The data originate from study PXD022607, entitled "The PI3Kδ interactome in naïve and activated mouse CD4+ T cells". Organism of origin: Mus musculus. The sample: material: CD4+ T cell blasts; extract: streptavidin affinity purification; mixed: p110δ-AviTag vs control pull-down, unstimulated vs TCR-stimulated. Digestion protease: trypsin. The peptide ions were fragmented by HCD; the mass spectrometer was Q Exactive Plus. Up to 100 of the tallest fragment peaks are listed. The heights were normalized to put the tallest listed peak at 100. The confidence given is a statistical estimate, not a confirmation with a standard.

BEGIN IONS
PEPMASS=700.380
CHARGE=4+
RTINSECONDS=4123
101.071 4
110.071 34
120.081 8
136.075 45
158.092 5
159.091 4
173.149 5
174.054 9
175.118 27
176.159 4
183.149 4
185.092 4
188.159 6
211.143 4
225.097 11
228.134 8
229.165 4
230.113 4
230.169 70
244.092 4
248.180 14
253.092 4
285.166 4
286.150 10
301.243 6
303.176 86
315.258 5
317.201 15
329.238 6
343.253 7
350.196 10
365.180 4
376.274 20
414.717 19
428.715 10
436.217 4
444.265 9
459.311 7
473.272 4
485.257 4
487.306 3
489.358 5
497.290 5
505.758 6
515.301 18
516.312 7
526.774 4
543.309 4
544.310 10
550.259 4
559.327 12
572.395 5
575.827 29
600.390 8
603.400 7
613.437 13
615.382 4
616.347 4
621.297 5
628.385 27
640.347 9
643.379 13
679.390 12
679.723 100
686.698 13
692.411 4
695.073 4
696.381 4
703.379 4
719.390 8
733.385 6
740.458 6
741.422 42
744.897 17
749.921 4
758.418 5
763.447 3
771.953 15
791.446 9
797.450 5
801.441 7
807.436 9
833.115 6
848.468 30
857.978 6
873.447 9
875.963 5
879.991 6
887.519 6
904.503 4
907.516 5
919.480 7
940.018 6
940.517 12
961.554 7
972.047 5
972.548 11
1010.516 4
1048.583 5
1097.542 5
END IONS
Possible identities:
- [TMT6plex]-SPTLYGISHDDLK[TMT6plex]GDPLLDQR (prob. 0.99)
Modified residues: a TMT 6/10/11-plex tag on the N-terminus and a TMT 6/10/11-plex tag on K13 | Molecular formula: C118[13C]8H202N30[15N]2O39 | Share of listed intensity explained: 44% | Backbone bonds with an ion: 13 of 20 | Protein match: U5 small nuclear ribonucleoprotein 200 kDa helicase (Snrnp200, Q6P4T2) | Organism: Mus musculus | Order taken from the database: P2-T3, L12-D15, P16-D19
Assigned peaks: [(303.176, "y(2)"), (230.169, "tag ion"), (136.075, "Y immonium"), (741.422, "y(6)"), (110.071, "H immonium"), (848.468, "b(6)"), (628.385, "b(4)"), (175.118, "y(1)"), (515.301, "b(3)"), (317.201, "b(1)"), (686.698, "b(15)+++"), (286.150, "y(2)-NH3"), (807.436, "y(12)++"), (791.446, "b(5)"), (600.390, "a(4)"), (961.554, "b(7)"), (919.480, "y(14)++"), (875.963, "y(13)++"), (158.092, "y(1)-NH3"), (1048.583, "b(8)"), (497.290, "b(3)-H2O"), (692.411, "y(10)++"), (285.166, "y(2)-H2O"), (749.921, "y(11)++"), (101.071, "Q immonium"), (487.306, "a(3)"), (763.447, "a(5)")]